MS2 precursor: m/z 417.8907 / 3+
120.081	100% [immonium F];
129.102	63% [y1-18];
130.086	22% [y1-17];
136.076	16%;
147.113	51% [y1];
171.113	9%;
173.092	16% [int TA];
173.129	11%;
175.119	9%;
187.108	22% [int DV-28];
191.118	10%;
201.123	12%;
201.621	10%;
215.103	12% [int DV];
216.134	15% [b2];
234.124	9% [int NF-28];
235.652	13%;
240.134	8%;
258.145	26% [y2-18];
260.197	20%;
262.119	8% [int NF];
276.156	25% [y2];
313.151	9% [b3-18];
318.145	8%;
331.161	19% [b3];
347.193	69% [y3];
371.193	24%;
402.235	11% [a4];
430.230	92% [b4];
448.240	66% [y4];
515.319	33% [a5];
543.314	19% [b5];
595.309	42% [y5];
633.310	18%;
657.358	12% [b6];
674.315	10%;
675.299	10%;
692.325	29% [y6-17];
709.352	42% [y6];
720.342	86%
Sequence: SKDVINFTAEK
ID confidence: very strong, 99%
Mods: none; Calculated monoisotopic mass: 1250.6507 Da; Explained intensity: 75%; Backbone bonds with an ion: 9 of 10; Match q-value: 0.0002; Protein match: Molybdopterin synthase catalytic subunit (MOCS2, O96007); Order not fixed by the main ion series: S1-K2

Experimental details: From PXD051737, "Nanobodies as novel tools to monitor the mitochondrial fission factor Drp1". The specimen is from Homo sapiens. Proteolytic enzyme: trypsin. The instrument used was Q Exactive HF. Peaks come from MaxQuant's processed lists, in which most multiply charged fragments are given as 1+.